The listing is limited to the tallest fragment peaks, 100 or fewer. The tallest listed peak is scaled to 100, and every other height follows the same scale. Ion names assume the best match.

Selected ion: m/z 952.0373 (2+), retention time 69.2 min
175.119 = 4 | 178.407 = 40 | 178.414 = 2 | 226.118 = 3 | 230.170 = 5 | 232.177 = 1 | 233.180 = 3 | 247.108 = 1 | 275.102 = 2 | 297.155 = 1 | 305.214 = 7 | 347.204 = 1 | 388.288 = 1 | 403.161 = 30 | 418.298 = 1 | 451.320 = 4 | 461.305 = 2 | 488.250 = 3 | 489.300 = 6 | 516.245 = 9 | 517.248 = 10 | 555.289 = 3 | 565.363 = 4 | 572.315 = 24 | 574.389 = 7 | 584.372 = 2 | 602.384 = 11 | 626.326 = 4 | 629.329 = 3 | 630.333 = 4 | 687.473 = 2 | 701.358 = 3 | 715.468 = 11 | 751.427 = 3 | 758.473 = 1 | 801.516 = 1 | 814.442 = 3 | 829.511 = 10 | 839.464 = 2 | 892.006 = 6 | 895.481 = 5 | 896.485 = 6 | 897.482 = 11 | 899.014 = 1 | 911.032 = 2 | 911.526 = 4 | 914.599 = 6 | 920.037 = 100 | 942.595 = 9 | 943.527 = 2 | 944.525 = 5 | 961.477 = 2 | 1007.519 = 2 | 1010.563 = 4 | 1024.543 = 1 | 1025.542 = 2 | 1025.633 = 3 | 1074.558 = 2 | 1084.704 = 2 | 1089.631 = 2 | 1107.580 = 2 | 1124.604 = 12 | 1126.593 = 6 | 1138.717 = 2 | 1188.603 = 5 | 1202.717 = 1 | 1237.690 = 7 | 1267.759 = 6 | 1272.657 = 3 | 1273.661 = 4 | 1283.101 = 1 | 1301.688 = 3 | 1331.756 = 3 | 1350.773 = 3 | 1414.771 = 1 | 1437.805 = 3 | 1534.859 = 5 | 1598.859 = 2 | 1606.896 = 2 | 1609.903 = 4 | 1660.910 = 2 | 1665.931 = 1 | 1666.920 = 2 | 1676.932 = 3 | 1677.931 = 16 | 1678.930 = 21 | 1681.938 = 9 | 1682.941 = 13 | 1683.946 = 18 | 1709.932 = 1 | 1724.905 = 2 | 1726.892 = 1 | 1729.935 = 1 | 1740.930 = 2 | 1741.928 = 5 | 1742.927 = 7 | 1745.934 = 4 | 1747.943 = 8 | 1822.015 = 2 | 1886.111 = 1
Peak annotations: y1+ = 175.119, int PQA = 297.155, tag ion = 305.214, y3+ = 347.204, a2+ = 461.305, int INIM[Oxidation] = 488.250, b2+ = 489.300, y5-NH3+ = 555.289, y5+ = 572.315, a3+ = 574.389, b3-H2O+ = 584.372, b3+ = 602.384, a4+ = 687.473, y6+ = 701.358, b4+ = 715.468, a5+ = 801.516, y7+ = 814.442, b5+ = 829.511, y8-CH4SO+ = 897.482, a6+ = 914.599, prec-CH4SO++ = 920.037, b6+ = 942.595, prec-NH3++ = 943.527, y8+ = 961.477, y9-CH4SO+ = 1010.563, b7-CH4SO+ = 1025.633, y9+ = 1074.558, b7+ = 1089.631, y10-CH4SO+ = 1124.604, b8-CH4SO+ = 1138.717, y10+ = 1188.603, b8+ = 1202.717, y11-CH4SO+ = 1237.690, b9-CH4SO+ = 1267.759, y11+ = 1301.688, b9+ = 1331.756, y12-CH4SO+ = 1350.773, y12+ = 1414.771, y13-CH4SO+ = 1437.805, b12-H2O+ = 1609.903
Proposed sequence: [TMTpro]-PSLINIM[Oxidation]IEPQATR
Confidence: near certain
Modified residues: a TMTpro tag on the N-terminus and oxidation on M7
Molecular formula: C77[13C]7H144N20[15N]2O25S
Matched intensity: 48%
Bond coverage: 10 of 13
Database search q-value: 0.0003
Species: Homo sapiens
Measured neutral mass: 1902.060 Da
Residues the ladder does not order: P1-S2, P10-Q11, A12-T13

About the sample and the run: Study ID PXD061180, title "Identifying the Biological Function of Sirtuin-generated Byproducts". Sample species: Homo sapiens. The proteins underwent trypsin digestion. The peptide ions were fragmented by HCD; the mass spectrometer was Orbitrap Fusion Lumos.